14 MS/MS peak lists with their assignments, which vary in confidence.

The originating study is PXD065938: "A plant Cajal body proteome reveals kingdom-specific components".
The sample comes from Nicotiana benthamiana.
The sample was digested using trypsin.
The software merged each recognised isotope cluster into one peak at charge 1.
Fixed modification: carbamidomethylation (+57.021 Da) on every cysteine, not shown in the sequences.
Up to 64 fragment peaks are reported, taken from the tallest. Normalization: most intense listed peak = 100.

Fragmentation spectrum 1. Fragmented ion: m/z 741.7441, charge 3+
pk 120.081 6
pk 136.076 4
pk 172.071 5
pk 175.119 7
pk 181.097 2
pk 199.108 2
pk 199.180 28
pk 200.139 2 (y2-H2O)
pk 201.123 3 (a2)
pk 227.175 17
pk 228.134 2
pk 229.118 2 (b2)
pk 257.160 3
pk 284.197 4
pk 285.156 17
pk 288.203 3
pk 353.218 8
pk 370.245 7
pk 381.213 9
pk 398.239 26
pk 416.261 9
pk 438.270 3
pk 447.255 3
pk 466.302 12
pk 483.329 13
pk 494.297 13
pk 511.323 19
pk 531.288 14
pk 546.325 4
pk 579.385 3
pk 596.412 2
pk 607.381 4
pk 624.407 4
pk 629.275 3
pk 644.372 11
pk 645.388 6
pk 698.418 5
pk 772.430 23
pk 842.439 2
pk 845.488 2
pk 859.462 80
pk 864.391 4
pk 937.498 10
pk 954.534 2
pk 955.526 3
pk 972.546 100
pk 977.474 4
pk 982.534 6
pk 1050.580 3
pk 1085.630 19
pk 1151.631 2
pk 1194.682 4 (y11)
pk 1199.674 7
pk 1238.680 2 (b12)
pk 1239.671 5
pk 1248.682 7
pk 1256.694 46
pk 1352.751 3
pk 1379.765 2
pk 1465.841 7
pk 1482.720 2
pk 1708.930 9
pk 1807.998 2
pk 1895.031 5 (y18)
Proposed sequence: DLVLSCGALVPLLSQLNPNAK at M+1
How sure: very weak, 20%
Also possible: VLGIQWSSIFYVESIARVR (very weak, 10%); anything else (moderate, 70%)
Different peptides fit this precursor.

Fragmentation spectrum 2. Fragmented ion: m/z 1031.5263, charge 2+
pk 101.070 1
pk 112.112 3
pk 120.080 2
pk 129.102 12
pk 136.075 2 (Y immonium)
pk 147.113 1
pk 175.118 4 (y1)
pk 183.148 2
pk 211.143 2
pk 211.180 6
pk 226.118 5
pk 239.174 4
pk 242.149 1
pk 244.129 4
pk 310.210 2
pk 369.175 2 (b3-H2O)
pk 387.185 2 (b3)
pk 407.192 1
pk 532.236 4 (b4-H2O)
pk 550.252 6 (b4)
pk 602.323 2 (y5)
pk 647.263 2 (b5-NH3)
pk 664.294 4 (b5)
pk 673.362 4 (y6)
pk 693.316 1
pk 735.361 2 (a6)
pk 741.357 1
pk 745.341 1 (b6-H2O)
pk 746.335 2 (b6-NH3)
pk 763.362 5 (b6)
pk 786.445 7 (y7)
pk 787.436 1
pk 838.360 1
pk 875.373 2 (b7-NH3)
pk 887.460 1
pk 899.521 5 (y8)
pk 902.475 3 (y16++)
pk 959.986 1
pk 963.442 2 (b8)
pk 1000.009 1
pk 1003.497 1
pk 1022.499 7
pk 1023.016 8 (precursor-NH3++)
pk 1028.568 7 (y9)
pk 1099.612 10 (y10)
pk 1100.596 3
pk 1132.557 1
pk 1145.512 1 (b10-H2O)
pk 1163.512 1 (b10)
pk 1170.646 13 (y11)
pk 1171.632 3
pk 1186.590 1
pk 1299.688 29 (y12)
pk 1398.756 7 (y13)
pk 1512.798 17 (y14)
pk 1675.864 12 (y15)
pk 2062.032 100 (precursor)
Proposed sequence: (+27.99)-TEKYNVEAAEILANEALR
How sure: moderate, 70%
Also possible: TEK(+27.99)YNVEAAEILANEALR (very weak, 10%); T(+27.99)EKYNVEAAEILANEALR (very weak, 10%)
These differ only in where the modification sits.

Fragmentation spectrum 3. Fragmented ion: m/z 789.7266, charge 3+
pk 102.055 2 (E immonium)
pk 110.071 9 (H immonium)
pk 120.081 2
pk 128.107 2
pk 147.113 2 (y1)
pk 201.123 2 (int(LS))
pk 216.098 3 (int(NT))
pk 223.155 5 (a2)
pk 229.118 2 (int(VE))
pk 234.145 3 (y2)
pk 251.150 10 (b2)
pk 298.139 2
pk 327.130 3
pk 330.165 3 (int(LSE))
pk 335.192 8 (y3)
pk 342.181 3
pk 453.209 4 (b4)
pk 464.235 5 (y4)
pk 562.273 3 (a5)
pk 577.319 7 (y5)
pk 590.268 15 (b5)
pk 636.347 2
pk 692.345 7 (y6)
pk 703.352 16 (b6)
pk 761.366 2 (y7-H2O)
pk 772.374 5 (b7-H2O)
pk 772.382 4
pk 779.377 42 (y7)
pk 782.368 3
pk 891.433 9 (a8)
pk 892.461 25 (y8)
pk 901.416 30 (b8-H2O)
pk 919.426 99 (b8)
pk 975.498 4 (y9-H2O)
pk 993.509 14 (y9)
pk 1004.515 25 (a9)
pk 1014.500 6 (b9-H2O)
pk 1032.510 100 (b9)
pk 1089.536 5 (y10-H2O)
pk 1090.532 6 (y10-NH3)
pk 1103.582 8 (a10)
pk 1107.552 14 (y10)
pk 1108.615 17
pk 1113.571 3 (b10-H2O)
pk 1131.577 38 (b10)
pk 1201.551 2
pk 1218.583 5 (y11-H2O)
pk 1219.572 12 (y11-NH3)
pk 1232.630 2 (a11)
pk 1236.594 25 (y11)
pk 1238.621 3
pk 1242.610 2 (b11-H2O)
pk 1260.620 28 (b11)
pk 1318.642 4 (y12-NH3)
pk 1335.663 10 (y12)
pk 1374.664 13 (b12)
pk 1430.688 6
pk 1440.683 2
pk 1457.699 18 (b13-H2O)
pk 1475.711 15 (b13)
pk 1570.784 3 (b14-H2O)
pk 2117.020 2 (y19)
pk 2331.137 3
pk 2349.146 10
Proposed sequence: HLSDHLSELVENTISDLETSK
How sure: moderate, 75%
Also possible: anything else (very weak, 25%)

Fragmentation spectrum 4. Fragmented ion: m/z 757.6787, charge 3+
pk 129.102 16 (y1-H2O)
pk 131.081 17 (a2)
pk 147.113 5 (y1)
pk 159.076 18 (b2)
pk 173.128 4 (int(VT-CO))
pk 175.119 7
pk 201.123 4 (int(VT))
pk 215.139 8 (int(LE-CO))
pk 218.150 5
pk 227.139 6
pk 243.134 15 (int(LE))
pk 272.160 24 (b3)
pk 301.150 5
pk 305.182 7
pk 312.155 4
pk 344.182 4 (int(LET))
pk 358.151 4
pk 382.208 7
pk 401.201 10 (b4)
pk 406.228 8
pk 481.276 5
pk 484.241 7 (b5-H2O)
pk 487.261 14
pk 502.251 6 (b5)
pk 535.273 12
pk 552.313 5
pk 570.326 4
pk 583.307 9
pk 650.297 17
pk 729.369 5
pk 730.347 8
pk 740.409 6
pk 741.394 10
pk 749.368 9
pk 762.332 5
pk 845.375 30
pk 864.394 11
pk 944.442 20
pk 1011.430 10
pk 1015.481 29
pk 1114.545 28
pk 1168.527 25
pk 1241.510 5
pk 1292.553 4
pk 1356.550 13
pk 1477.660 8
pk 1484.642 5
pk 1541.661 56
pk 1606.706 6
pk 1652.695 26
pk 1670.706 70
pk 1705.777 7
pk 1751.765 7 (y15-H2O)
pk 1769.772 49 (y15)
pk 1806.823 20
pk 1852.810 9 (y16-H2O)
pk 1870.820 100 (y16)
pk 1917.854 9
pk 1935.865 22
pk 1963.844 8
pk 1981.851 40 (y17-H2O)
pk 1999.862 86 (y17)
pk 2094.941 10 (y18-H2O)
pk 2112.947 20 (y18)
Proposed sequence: SALETAGVTPDEIDCLCYT(+27.99)K
How sure: very weak, 15%
Also possible: SALETAGVT(+27.99)PDEIDCLCYTK (very weak, 15%); SALETAGVTPDEIDCLCYTK(+27.99) (very weak, 5%); anything else (moderate, 65%)
These differ only in where the modification sits.

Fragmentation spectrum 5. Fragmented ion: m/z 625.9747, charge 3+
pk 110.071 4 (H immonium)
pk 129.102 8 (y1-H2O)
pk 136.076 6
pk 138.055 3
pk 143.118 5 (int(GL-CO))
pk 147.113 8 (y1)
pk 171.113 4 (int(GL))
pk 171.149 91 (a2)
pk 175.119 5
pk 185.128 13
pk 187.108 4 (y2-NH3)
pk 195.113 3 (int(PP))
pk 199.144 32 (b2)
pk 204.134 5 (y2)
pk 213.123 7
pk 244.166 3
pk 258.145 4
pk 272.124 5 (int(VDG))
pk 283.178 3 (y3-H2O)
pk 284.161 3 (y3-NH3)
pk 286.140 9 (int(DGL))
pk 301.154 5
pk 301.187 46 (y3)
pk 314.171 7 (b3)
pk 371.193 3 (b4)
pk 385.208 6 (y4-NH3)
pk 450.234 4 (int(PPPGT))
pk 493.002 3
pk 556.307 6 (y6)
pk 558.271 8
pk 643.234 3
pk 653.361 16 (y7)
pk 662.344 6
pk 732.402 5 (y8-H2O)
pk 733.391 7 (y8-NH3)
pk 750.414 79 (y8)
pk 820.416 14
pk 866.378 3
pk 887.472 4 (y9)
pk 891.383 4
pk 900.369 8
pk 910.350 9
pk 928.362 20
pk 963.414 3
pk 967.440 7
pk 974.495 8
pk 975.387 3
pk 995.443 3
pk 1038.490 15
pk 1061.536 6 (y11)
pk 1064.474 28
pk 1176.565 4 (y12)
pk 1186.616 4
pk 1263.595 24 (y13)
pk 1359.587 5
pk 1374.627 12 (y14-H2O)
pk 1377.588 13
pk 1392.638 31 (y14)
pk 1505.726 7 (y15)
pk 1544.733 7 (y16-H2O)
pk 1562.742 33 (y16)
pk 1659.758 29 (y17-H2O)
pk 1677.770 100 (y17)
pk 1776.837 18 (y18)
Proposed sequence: VVDGLESDSSHPPPGTPGK
How sure: moderate, 75%
Also possible: anything else (very weak, 25%)

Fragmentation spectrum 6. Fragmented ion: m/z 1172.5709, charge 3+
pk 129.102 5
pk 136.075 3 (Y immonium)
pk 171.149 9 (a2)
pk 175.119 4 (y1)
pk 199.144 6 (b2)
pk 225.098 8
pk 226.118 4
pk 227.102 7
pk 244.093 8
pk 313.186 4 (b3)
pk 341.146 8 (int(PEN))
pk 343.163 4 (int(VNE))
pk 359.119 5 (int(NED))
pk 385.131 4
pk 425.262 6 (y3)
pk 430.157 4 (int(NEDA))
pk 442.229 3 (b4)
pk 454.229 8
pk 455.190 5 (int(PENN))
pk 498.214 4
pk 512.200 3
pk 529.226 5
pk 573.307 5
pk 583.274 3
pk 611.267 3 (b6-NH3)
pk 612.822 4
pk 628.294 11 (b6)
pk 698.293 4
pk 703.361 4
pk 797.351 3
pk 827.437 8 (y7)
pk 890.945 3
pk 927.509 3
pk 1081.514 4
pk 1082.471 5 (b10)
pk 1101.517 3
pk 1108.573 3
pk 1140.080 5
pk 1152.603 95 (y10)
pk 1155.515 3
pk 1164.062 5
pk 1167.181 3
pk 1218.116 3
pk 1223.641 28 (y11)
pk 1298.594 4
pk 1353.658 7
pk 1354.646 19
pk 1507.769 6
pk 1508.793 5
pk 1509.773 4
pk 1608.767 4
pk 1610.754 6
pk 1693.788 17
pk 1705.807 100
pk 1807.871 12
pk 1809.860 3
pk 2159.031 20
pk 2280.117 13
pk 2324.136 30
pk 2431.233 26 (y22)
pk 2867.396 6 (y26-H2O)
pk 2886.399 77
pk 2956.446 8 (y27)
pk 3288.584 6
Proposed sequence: VVNEDAPENNPQYTTAYVGNLAPEVTSVDLHR at M+3
How sure: strong, 90%
Order not fixed by the main ion series: P7-N10, P11-L21, P23-V25, T26-D29, L30-H31

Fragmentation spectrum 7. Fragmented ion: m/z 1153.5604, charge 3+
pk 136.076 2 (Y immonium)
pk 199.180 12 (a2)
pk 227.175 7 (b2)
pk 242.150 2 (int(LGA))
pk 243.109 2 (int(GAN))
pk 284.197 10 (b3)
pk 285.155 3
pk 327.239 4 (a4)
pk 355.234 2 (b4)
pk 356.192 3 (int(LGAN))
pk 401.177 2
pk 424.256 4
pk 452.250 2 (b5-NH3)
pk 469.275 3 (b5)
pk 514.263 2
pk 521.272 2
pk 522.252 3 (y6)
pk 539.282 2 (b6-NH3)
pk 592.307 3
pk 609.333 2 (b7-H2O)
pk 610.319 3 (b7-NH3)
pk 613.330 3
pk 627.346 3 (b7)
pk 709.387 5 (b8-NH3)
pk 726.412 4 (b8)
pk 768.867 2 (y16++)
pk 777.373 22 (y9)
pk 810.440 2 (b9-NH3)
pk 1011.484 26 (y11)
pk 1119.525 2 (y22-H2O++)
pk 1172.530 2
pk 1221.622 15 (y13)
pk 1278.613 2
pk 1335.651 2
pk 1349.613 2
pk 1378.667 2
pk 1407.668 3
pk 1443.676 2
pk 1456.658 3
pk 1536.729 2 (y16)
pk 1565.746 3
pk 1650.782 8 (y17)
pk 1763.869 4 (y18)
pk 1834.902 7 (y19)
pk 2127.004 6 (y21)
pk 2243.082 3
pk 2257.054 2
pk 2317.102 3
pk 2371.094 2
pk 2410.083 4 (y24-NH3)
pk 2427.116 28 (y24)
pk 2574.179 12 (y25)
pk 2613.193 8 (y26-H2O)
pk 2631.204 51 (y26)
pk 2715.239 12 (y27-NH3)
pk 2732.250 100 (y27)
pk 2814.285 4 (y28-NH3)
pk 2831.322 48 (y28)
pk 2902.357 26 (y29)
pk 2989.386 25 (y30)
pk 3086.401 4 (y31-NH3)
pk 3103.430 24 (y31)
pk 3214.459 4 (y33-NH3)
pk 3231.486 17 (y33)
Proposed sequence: LLGANSAVTGFGNEYEALNSNNPLPHPSAGSGSSK at M+1
How sure: very strong, 99%
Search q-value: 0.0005
Order not fixed by the main ion series: G12-E14, Y15-E16, S20-N22, P23-L24, P25-H26, P27-A29, G30-K35

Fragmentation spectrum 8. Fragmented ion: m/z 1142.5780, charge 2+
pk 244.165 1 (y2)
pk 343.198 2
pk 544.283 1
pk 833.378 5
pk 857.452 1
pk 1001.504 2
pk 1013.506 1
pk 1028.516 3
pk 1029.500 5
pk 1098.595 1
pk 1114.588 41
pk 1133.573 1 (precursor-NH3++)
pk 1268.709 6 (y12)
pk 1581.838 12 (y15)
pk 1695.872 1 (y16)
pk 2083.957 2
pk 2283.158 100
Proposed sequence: GSAAAETNPSEPLLAALEESTPK at M+1
How sure: weak, 60%
Also possible: anything else (weak, 40%)

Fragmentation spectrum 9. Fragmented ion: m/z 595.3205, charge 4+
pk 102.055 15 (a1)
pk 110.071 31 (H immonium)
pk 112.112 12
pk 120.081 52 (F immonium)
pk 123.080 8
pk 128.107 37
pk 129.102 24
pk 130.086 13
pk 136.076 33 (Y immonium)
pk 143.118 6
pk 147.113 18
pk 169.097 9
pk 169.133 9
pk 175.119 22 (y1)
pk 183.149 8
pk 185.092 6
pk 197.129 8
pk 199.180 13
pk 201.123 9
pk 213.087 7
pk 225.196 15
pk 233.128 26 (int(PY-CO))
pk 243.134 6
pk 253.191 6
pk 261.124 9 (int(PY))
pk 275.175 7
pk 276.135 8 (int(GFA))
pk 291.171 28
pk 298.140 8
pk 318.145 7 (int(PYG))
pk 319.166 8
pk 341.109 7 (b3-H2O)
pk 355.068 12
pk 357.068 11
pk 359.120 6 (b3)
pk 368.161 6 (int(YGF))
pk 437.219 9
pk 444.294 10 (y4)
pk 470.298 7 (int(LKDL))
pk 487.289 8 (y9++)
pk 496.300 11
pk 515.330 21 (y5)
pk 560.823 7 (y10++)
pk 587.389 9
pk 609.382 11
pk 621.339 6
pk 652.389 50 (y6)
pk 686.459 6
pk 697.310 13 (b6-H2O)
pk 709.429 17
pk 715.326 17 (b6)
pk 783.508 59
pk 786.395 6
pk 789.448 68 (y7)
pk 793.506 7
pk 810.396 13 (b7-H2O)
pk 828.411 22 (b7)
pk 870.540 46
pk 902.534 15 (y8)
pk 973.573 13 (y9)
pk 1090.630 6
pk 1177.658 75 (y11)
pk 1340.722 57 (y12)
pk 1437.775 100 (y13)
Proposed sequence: (+42.01)-SNDLKDLLPYGFAIHHAGLVR
How sure: strong, 85%
Also possible: anything else (very weak, 15%)
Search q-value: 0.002
Order not fixed by the main ion series: S1-D3, L4-D6, G18-V20

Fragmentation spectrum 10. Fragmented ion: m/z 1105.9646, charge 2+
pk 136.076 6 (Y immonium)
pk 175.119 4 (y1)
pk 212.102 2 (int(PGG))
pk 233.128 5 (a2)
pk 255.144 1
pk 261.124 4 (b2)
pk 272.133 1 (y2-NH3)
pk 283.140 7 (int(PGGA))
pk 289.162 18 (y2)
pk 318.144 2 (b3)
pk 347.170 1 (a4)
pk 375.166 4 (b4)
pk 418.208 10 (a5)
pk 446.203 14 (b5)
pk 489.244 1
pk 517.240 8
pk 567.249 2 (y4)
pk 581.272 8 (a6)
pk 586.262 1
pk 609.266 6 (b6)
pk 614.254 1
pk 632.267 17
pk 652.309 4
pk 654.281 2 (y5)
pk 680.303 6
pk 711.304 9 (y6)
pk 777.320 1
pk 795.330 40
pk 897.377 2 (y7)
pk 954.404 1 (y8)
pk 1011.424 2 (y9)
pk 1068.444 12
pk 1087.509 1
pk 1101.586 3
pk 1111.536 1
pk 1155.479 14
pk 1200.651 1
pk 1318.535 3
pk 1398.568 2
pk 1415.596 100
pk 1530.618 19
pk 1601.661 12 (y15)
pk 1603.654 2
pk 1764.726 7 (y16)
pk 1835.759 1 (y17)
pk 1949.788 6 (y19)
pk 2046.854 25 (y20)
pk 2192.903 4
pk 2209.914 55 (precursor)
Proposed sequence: YPGGAYGDPYSAGGWGSYDNR at M+1
How sure: very strong, 99%
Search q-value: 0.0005
Order not fixed by the main ion series: G7-A12, Y18-D19

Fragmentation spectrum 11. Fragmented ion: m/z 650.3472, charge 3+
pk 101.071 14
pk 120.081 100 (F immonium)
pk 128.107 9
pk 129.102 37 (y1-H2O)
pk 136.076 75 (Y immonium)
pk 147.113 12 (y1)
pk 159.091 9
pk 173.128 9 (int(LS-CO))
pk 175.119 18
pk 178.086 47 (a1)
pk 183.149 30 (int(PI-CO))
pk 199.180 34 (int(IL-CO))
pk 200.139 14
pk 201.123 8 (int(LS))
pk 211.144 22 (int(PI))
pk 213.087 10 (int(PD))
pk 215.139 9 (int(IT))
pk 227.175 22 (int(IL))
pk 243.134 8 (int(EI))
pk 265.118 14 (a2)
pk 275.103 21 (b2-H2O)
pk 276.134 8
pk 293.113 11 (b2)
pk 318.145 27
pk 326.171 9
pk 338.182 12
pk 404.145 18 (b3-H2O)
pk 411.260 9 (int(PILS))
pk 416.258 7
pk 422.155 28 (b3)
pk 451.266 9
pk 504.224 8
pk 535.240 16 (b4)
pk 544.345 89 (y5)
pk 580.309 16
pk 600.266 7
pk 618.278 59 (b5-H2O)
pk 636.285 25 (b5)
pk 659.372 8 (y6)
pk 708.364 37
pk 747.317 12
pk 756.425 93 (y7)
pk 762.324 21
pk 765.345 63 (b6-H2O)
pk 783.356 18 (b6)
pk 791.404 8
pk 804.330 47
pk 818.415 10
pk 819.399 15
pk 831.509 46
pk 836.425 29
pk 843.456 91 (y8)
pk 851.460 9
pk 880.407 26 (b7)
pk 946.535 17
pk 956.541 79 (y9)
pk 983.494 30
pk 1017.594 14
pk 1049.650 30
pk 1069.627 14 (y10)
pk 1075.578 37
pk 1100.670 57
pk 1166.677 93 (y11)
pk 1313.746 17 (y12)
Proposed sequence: (+42.01)-YSEITFPILSPDPATKK
How sure: strong, 85%
Also possible: anything else (very weak, 15%)
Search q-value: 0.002
Order not fixed by the main ion series: Y1-S2, P13-K16

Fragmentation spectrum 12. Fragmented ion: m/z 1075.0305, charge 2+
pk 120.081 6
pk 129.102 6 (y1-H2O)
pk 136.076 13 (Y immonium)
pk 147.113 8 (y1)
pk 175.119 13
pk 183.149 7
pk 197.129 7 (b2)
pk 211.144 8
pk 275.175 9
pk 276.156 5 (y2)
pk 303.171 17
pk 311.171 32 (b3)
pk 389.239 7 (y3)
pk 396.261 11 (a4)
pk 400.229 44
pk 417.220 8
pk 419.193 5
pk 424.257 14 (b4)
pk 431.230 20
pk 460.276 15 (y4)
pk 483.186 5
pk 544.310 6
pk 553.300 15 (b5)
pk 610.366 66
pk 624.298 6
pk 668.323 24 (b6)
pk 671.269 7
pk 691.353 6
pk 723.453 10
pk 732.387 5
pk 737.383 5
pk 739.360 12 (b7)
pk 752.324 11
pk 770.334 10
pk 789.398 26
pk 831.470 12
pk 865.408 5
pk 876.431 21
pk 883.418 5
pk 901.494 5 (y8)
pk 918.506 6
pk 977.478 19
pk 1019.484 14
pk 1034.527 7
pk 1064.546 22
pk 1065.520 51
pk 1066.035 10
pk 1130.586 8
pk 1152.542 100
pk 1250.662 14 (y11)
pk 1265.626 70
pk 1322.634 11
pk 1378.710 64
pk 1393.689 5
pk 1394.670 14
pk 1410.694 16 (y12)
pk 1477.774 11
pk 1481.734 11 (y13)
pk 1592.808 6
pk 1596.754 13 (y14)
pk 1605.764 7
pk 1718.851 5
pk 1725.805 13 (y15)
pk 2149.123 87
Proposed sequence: (+26.02)-LGNLEDACSVYEQAIAIEK
How sure: strong, 85%
Also possible: anything else (very weak, 15%)
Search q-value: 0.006
Order not fixed by the main ion series: L1-G2, S9-Y11, E12-I15

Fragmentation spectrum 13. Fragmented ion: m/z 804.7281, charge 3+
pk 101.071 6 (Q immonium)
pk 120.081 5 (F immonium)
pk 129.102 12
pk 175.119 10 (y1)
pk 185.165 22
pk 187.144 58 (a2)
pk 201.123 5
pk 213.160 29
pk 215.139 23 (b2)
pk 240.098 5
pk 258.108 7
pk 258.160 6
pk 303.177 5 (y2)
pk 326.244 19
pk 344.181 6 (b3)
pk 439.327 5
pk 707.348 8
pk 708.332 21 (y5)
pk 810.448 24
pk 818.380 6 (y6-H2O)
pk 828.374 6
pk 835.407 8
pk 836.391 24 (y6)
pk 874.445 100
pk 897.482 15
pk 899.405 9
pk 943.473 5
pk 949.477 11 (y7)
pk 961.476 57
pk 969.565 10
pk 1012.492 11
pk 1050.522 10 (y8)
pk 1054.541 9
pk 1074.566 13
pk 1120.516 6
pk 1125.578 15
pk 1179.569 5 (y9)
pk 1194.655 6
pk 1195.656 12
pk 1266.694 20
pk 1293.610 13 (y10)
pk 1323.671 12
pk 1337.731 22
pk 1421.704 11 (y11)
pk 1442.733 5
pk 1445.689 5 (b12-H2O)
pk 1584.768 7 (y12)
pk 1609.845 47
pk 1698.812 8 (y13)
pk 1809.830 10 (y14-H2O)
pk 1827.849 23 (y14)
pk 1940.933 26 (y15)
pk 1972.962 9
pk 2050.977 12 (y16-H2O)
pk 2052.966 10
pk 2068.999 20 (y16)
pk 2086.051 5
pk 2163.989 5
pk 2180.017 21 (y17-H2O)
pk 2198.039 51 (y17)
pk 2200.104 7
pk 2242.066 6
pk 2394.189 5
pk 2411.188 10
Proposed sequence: TLEQLENYKNETIQFEQ(+0.98)QR
How sure: weak, 60%
Also possible: TLEQLENYKNETIQ(+0.98)FEQQR (very weak, 30%)
These differ only in where the modification sits.

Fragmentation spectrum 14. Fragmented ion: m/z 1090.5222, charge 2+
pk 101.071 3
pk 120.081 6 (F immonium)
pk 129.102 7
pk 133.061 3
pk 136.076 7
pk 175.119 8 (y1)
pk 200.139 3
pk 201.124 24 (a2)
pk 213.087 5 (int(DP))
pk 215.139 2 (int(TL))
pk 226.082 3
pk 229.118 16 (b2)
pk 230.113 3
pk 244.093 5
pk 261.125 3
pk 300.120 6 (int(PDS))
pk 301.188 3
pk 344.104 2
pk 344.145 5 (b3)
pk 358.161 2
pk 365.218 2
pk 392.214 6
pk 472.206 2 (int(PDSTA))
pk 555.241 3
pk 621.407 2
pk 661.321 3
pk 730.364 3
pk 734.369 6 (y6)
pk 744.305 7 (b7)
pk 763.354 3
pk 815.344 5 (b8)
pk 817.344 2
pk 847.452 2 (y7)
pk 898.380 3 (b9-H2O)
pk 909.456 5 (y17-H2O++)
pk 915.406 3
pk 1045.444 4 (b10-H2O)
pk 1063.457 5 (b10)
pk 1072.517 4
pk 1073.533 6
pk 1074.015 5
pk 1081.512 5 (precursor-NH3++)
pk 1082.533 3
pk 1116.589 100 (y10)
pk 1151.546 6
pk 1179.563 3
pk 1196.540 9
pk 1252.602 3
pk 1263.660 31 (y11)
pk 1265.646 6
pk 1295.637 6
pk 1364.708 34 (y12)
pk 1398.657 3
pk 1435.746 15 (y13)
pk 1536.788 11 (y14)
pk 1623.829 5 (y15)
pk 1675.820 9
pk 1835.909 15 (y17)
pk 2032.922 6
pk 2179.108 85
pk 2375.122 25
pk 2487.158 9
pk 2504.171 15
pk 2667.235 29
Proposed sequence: DLDPDSTATFPATLSELTER at M+1
How sure: very strong, 99%
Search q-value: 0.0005
Order not fixed by the main ion series: D1-L2, P4-D5, P11-T13, S15-E19